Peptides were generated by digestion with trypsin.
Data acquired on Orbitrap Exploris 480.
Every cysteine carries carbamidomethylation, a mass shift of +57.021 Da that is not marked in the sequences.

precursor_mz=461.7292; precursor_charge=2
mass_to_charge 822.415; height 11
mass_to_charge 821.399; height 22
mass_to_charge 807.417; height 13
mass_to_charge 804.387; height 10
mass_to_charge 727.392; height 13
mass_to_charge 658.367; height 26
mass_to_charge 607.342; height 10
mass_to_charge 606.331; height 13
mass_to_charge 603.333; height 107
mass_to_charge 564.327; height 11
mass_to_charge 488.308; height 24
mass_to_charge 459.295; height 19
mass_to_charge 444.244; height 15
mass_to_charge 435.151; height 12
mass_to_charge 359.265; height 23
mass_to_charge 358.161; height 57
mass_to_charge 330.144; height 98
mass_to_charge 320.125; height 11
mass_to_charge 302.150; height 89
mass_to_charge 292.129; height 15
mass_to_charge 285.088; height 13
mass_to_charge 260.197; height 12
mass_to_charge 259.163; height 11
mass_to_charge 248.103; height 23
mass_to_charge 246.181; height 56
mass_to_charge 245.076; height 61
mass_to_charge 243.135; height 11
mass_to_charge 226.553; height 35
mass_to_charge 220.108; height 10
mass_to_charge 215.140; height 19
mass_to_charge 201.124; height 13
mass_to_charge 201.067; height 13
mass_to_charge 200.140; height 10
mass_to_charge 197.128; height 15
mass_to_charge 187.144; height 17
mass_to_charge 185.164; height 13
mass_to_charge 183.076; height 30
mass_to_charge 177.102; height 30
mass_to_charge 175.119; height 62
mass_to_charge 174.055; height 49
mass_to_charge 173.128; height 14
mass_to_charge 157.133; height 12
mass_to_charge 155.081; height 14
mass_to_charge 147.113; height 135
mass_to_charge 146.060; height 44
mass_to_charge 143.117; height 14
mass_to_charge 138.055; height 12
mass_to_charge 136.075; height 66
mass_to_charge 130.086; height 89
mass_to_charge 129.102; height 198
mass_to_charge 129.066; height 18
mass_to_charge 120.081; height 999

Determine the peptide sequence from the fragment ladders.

The precursor, m/z 461.7292 with charge state 2+, has neutral mass 921.444 Da.

y ladder from the C-terminus, baseline water + proton = 19.018:
y1 147.113: +128.095 = K
y2 246.181: +99.068 = V
y3 359.265: +113.084 = L/I
y4 488.308: +129.043 = E
y5 603.333: +115.025 = D
y? 821.399: +218.066 = maybe A + M(+15.99), or M + S; order not shown
Spacing between the final y ion and MH+: 101.05 = T

Reading from the N-terminal end, the b series starts at a proton (1.007):
b? 320.125: +319.118 = an open gap
b? 435.151: +115.026 = D

What the steps support is T[218.066 Da]DELVK; they leave the rest open. Each L may be isoleucine.

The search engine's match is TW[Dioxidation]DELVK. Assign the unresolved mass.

218.066 Da is W[Dioxidation], whose residues add up to 218.069.
Its calculated mass is 921.444 Da, and the precursor gives 921.444.

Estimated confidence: 90%
Assigned peaks: y1-H2O (129.10), y1-NH3 (130.09), y1 (147.11), y2 (246.18), a2 (292.13), b2 (320.13), y3 (359.27), b3 (435.15), y4 (488.31), y5 (603.33), y6 (821.40)